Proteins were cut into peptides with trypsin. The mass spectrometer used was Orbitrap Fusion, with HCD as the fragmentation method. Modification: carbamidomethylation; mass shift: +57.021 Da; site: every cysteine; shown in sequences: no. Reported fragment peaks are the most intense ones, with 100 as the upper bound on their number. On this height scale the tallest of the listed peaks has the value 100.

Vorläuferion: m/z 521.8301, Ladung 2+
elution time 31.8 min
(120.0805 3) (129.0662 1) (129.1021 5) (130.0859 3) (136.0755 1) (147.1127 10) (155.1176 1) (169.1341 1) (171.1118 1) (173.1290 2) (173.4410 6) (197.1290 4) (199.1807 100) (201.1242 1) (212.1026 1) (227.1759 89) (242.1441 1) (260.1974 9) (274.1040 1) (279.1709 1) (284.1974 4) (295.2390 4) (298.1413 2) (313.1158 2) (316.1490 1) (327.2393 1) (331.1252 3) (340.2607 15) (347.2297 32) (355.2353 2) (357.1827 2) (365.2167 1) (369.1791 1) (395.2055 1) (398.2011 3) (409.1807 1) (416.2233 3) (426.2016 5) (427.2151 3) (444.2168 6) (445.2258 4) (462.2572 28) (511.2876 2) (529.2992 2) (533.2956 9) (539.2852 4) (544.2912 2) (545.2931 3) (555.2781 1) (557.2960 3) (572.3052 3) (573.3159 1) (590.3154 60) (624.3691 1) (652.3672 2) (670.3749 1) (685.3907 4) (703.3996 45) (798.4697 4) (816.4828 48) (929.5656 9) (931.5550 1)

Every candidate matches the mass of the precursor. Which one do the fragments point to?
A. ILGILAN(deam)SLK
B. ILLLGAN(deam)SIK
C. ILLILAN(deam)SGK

Candidate B, ILLLGAN(deam)SIK. Match counts for b and y ions: 9 for A, 11 for B and 7 for C.

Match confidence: confident
Peak assignments: [(147.1127, "y1"), (260.1974, "y2"), (347.2297, "y3"), (462.2572, "y4"), (533.2956, "y5"), (590.3154, "y6"), (703.3996, "y7"), (816.4828, "y8"), (929.5656, "y9"), (227.1759, "b2"), (340.2607, "b3"), (129.1021, "y1-H2O"), (130.0859, "y1-NH3"), (445.2258, "y4-NH3"), (572.3052, "y6-H2O"), (685.3907, "y7-H2O"), (798.4697, "y8-H2O"), (199.1807, "a2"), (129.0662, "int(GA)"), (171.1118, "int(LG)"), (173.1290, "int(SI-CO)"), (201.1242, "int(SI)"), (274.1040, "int(AN(deam)S)"), (284.1974, "int(LLG)"), (298.1413, "int(N(deam)SI-H2O)"), (316.1490, "int(N(deam)SI)"), (331.1252, "int(GAN(deam)S)"), (355.2353, "int(LLGA)")]